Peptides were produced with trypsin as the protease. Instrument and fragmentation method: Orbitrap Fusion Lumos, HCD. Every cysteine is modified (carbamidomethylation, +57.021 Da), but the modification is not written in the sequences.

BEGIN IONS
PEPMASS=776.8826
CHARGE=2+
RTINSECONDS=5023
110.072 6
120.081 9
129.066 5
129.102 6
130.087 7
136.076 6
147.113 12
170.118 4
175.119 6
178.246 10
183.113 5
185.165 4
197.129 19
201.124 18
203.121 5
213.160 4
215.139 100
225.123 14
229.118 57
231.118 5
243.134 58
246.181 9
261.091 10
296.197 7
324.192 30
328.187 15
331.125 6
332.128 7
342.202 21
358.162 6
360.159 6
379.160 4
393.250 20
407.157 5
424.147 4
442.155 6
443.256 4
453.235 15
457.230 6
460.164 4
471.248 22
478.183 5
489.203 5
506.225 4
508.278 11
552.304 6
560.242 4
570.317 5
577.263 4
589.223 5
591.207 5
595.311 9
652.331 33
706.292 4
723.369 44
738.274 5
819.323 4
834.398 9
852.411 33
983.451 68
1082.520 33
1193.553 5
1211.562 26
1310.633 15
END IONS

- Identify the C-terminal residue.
  Lysine [K].

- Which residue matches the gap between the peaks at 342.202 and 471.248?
  Difference 129.046, in line with glutamate (E) (residue mass 129.043).

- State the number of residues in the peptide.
  It has 14 residues.

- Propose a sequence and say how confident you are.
  EIVEVMEAGSDFVK, 0.99

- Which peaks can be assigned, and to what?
  147.113 y1 +K | 246.181 y2 +V | 393.250 y3 +F | 508.278 y4 +D | 595.311 y5 +S | 652.331 y6 +G | 723.369 y7 +A | 852.411 y8 +E | 983.451 y9 +M | 1082.520 y10 +V | 1211.562 y11 +E | 1310.633 y12 +V | 243.134 b2 +EI | 342.202 b3 +V | 471.248 b4 +E | 570.317 b5 +V | 129.102 y1-H2O | 130.087 y1-NH3 | 834.398 y8-H2O | 1193.553 y11-H2O | 225.123 b2-H2O | 324.192 b3-H2O | 453.235 b4-H2O | 552.304 b5-H2O | 215.139 a2 | 129.066 internal AG | 185.165 internal IV-CO | 201.124 internal VE-CO | 203.121 internal VM-CO | 213.160 internal IV | 229.118 internal VE | 231.118 internal VM | 261.091 internal ME | 328.187 internal VEV | 331.125 internal AGSD | 332.128 internal MEA | 360.159 internal EVM | 407.157 internal GSDF | 489.203 internal EVME | 120.081 imm. F

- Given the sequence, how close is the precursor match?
  The m/z calculates to 776.8818, so the error is +1.0 ppm.

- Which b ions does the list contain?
  b2, b3, b4 and b5.

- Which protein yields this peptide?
  2-keto-3-deoxy-phosphogluconate aldolase (Moth_0420, Q2RLD8), residues 120 to 133; number of other genes with the same peptide: 1.

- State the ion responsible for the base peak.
  You are looking at a2 at m/z 215.139, which corresponds to the first 2 residues (EI), charge 1+, minus CO.